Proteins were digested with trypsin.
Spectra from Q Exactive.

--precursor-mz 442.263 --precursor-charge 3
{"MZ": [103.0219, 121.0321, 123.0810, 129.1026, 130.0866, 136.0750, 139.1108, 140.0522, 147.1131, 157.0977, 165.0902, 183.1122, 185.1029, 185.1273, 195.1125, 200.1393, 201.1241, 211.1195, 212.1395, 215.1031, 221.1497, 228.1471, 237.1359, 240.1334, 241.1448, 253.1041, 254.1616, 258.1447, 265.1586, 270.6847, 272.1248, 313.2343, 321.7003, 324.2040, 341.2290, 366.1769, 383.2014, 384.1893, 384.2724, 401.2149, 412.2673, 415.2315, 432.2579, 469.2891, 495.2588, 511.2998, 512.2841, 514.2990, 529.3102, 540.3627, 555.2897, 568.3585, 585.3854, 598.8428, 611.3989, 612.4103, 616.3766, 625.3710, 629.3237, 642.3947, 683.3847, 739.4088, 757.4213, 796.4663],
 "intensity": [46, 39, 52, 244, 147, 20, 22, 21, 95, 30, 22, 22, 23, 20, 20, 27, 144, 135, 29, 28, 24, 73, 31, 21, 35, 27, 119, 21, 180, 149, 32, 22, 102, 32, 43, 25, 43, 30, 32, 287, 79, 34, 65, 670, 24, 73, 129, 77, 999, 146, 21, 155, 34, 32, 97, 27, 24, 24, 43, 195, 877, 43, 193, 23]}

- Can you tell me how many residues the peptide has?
  Residue count: 12.

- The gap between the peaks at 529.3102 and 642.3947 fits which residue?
  The peaks are 113.0845 apart, matching leucine or isoleucine (L/I) with residue mass 113.0841.

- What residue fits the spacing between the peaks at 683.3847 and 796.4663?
  The match is leucine or isoleucine (L/I): gap 113.0816, residue mass 113.0841.

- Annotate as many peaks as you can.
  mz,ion
147.1131,y1 +K
432.2579,y3 +RE
529.3102,y4 +P
265.1586,y4^2
642.3947,y5 +L
321.7003,y5^2
757.4213,y6 +D
228.1471,b2 +AR
341.2290,b3 +I
412.2673,b4 +A
469.2891,b5 +G
568.3585,b6 +V
683.3847,b7 +D
796.4663,b8 +L
129.1026,y1-H2O
130.0866,y1-NH3
258.1447,y2-H2O
415.2315,y3-NH3
511.2998,y4-H2O
512.2841,y4-NH3
625.3710,y5-NH3
739.4088,y6-H2O
211.1195,b2-NH3
324.2040,b3-NH3
313.2343,a3
384.2724,a4
540.3627,a6
157.0977,internal-GV
185.1273,internal-IA
215.1031,internal-VD
254.1616,internal-PR
272.1248,internal-GVD
383.2014,internal-PRE

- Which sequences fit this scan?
  ARIAGVDLPREK
Probability correct: 99%

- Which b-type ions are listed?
  b2, b3, b4, b5, b6, b7 and b8.

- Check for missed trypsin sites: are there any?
  n = 2; after R2 and R10.

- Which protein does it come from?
  Small ribosomal subunit protein uS13 (rpsM, A0A0K2G9N0), residues 2 to 13.

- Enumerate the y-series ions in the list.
  y1, y3, y4, y5 and y6.